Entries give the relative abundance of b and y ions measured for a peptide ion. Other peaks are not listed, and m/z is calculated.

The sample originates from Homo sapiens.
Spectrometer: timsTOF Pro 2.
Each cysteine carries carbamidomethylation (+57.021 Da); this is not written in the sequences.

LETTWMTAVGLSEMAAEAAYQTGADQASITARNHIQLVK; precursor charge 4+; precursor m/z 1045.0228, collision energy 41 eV
mz:631.309 int:58 [b5]
mz:762.349 int:29 [b6]
mz:863.397 int:60 [b7]
mz:911.500 int:69 [y17²⁺]
mz:934.434 int:36 [b8]
mz:962.024 int:74 [y18²⁺]
mz:1026.053 int:74 [y19²⁺]
mz:1033.502 int:55 [b9]
mz:1107.585 int:100 [y20²⁺]
mz:1143.104 int:74 [y21²⁺]
mz:1178.622 int:64 [y22²⁺]
mz:1203.608 int:17 [b11]
mz:1243.143 int:45 [y23²⁺]
mz:1550.723 int:36 [b14]

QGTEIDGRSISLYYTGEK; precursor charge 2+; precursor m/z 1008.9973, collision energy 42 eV
mz:434.225 int:79 [y4]
mz:597.288 int:75 [y5]
mz:644.289 int:55 [b6]
mz:960.467 int:100 [y8]
mz:1057.527 int:64 [b10]
mz:1373.706 int:42 [y12]
mz:1583.770 int:31 [b14]

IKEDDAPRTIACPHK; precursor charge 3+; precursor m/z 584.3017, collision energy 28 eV
mz:242.186 int:40 [b2]
mz:284.172 int:82 [y2]
mz:463.241 int:70 [b8²⁺]
mz:486.256 int:36 [b4]
mz:575.811 int:92 [y10²⁺]
mz:601.283 int:33 [b5]
mz:612.292 int:22 [y5]
mz:633.325 int:48 [y11²⁺]
mz:690.838 int:70 [y12²⁺]
mz:725.376 int:57 [y6]
mz:755.359 int:74 [y13²⁺]
mz:819.407 int:100 [y14²⁺]
mz:826.424 int:38 [y7]
mz:925.474 int:64 [b8]

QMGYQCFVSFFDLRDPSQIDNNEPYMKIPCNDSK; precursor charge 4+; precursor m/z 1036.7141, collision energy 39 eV
mz:234.145 int:61 [y2]
mz:317.128 int:50 [b3]
mz:417.195 int:26 [y7²⁺]
mz:608.250 int:30 [b5]
mz:676.820 int:6 [y11²⁺]
mz:720.298 int:39 [y6]
mz:833.382 int:47 [y7]
mz:855.385 int:21 [y14²⁺]
mz:912.898 int:45 [y15²⁺]
mz:969.440 int:65 [y16²⁺]
mz:1014.417 int:12 [b8]
mz:1033.469 int:100 [y17²⁺]
mz:1039.959 int:35 [b17²⁺]
mz:1092.518 int:29 [y9]

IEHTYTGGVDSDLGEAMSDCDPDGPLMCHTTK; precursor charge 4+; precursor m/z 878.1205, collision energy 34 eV
mz:380.193 int:16 [b3]
mz:479.735 int:56 [b9²⁺]
mz:522.752 int:26 [y9²⁺]
mz:537.249 int:26 [b10²⁺]
mz:580.765 int:38 [b11²⁺]
mz:628.792 int:46 [y11²⁺]
mz:638.278 int:70 [b12²⁺]
mz:644.304 int:24 [b5]
mz:646.298 int:38 [y5]
mz:694.820 int:24 [b13²⁺]
mz:723.331 int:30 [b14²⁺]
mz:745.352 int:30 [b6]
mz:766.321 int:26 [y13²⁺]
mz:777.338 int:18 [y6]
mz:787.852 int:100 [b15²⁺]
mz:802.373 int:22 [b7]
mz:823.371 int:53 [b16²⁺]
mz:823.834 int:35 [y14²⁺]
mz:859.394 int:14 [b8]
mz:867.350 int:26 [y15²⁺]
mz:888.891 int:31 [b17²⁺]
mz:932.407 int:39 [b18²⁺]
mz:932.870 int:59 [y16²⁺]
mz:958.463 int:23 [b9]
mz:968.389 int:27 [y17²⁺]
mz:987.475 int:22 [y8]
mz:989.920 int:30 [b19²⁺]
mz:1032.910 int:42 [y18²⁺]
mz:1044.496 int:15 [y9]
mz:1061.421 int:60 [y19²⁺]
mz:1073.490 int:3 [b10]
mz:1117.963 int:31 [y20²⁺]
mz:1160.522 int:27 [b11]
mz:1175.476 int:47 [y21²⁺]
mz:1175.976 int:23 [b22²⁺]
mz:1218.992 int:37 [y22²⁺]
mz:1256.576 int:10 [y11]
mz:1275.549 int:38 [b12]
mz:1276.506 int:18 [y23²⁺]
mz:1371.603 int:22 [y12]
mz:1388.633 int:12 [b13]

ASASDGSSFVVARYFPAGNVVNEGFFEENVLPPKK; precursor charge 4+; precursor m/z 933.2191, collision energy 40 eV
mz:432.173 int:42 [b5]
mz:469.313 int:77 [y4]
mz:489.194 int:36 [b6]
mz:527.301 int:69 [y9²⁺]
mz:576.226 int:78 [b7]
mz:582.397 int:46 [y5]
mz:618.304 int:52 [b13²⁺]
mz:699.836 int:42 [b14²⁺]
mz:702.880 int:42 [y12²⁺]
mz:767.401 int:67 [y13²⁺]
mz:773.370 int:83 [b15²⁺]
mz:795.509 int:20 [y7]
mz:810.326 int:43 [b9]
mz:824.422 int:100 [y14²⁺]
mz:873.957 int:94 [y15²⁺]
mz:909.395 int:42 [b10]
mz:942.947 int:6 [b19²⁺]
mz:980.512 int:55 [y17²⁺]
mz:1079.500 int:52 [b12]
mz:1093.068 int:58 [y20²⁺]
mz:1200.662 int:97 [y10]
mz:1398.665 int:6 [b14]
mz:1545.733 int:22 [b15]

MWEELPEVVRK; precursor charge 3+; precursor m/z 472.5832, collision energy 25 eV
mz:318.127 int:60 [b2]
mz:364.227 int:58 [y6²⁺]
mz:402.282 int:64 [y3]
mz:447.170 int:77 [b3]
mz:485.290 int:45 [y8²⁺]
mz:501.351 int:68 [y4]
mz:549.811 int:100 [y9²⁺]
mz:630.393 int:55 [y5]
mz:642.851 int:56 [y10²⁺]
mz:689.296 int:53 [b5]
mz:727.446 int:62 [y6]
mz:840.530 int:23 [y7]
mz:969.573 int:38 [y8]

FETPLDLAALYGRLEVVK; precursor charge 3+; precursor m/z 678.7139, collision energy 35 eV
mz:277.118 int:100 [b2]
mz:378.166 int:12 [b3]
mz:538.827 int:25 [y9²⁺]
mz:574.345 int:42 [y10²⁺]
mz:587.376 int:26 [y5]
mz:609.864 int:26 [y11²⁺]
mz:666.406 int:41 [y12²⁺]
mz:723.919 int:31 [y13²⁺]
mz:780.461 int:38 [y14²⁺]
mz:780.925 int:28 [b14²⁺]
mz:800.499 int:32 [y7]
mz:828.988 int:75 [y15²⁺]
mz:879.512 int:84 [y16²⁺]
mz:944.033 int:22 [y17²⁺]
mz:944.514 int:34 [b17²⁺]
mz:963.562 int:12 [y8]
mz:1076.646 int:15 [y9]
mz:1147.683 int:47 [y10]
mz:1218.720 int:65 [y11]
mz:1331.805 int:21 [y12]
mz:1446.832 int:6 [y13]
mz:1559.916 int:3 [y14]
mz:1656.968 int:3 [y15]

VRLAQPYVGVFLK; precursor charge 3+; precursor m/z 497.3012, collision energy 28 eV
mz:369.261 int:21 [b3]
mz:407.265 int:12 [y3]
mz:414.740 int:2 [b7²⁺]
mz:440.298 int:19 [b4]
mz:461.773 int:22 [y8²⁺]
mz:506.334 int:12 [y4]
mz:563.355 int:37 [y5]
mz:568.357 int:100 [b5]
mz:662.424 int:13 [y6]
mz:825.487 int:16 [y7]
mz:828.473 int:2 [b7]
mz:922.540 int:10 [y8]
mz:984.562 int:7 [b9]

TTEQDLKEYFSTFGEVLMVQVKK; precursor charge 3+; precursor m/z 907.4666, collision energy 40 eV
mz:275.208 int:26 [y2]
mz:332.145 int:37 [b3]
mz:374.276 int:33 [y3]
mz:423.267 int:27 [y7²⁺]
mz:460.204 int:23 [b4]
mz:472.802 int:47 [y8²⁺]
mz:473.230 int:6 [b8²⁺]
mz:502.335 int:83 [y4]
mz:565.834 int:36 [y10²⁺]
mz:575.231 int:39 [b5]
mz:601.403 int:19 [y5]
mz:628.296 int:31 [b10²⁺]
mz:639.368 int:44 [y11²⁺]
mz:671.812 int:35 [b11²⁺]
mz:688.315 int:12 [b6]
mz:689.892 int:26 [y12²⁺]
mz:722.336 int:37 [b12²⁺]
mz:732.444 int:39 [y6]
mz:733.408 int:50 [y13²⁺]
mz:806.942 int:44 [y14²⁺]
mz:816.410 int:13 [b7]
mz:824.380 int:40 [b14²⁺]
mz:845.528 int:100 [y7]
mz:888.902 int:30 [b15²⁺]
mz:938.436 int:47 [b16²⁺]
mz:944.596 int:34 [y8]
mz:945.452 int:23 [b8]
mz:952.995 int:17 [y16²⁺]
mz:994.978 int:40 [b17²⁺]
mz:1017.042 int:25 [y17²⁺]
mz:1060.498 int:22 [b18²⁺]
mz:1073.584 int:21 [y18²⁺]
mz:1073.639 int:16 [y9]
mz:1108.516 int:46 [b9]
mz:1130.660 int:44 [y10]
mz:1131.098 int:29 [y19²⁺]
mz:1174.062 int:12 [b20²⁺]
mz:1195.127 int:22 [y20²⁺]
mz:1223.596 int:17 [b21²⁺]
mz:1255.584 int:11 [b10]
mz:1259.649 int:21 [y21²⁺]
mz:1277.729 int:23 [y11]
mz:1287.643 int:21 [b22²⁺]
mz:1342.616 int:22 [b11]
mz:1378.776 int:8 [y12]
mz:1443.664 int:7 [b12]
mz:1465.808 int:27 [y13]
mz:1590.732 int:15 [b13]